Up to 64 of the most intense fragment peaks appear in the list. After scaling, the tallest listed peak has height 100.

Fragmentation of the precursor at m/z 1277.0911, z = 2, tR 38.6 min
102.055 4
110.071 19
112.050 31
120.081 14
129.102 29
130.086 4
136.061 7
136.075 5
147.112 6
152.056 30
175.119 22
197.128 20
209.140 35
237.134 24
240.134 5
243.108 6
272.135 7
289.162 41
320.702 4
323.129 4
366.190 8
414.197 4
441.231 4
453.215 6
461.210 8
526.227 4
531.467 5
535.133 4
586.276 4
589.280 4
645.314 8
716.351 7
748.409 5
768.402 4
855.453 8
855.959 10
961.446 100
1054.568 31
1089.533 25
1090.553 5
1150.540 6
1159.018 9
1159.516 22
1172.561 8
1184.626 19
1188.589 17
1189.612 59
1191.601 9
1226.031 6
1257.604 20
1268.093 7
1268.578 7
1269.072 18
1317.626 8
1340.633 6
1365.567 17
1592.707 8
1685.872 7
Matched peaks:
- 102.055: E immonium
- 110.071: H immonium
- 120.081: F immonium
- 175.119: y(1)
- 209.140: a(2)
- 237.134: b(2)
- 272.135: y(2)-NH3
- 289.162: y(2)
- 366.190: b(3)-H2O
- 461.210: y(4)
- 645.314: b(6)
- 716.351: b(7)
- 961.446: y(8)
- 1089.533: y(9)
- 1159.018: y(20)++
- 1159.516: y(20)++ isotope
- 1268.093: p-H2O++
- 1268.578: p-NH3++
- 1269.072: p-NH3++ isotope
- 1365.567: b(12)
Ranked matches:
  HVFGGFASC[Carbamidomethyl]SWEVKPQFQGDNR (0.99)
Modified residues: carbamidomethylation on C9 | Monoisotopic mass: 2552.1655 Da | Error: +0.8 ppm | Share of listed intensity explained: 49% | Cleavages seen: 9 of 21 | Taxon: Homo sapiens | Measured neutral mass: 2552.168 Da | Residues the ladder does not order: H1-V2, F3-F6, S8-E12, P15-Q18, G19-D20

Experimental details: The sample derives from Homo sapiens. Experimental condition: run type: fraction series; strain: HCCLM3; material: cells; health: hepatocellular carcinoma; method: Q Exactive, data-dependent LC-MS/MS. For these spectra the fragmentation method was HCD.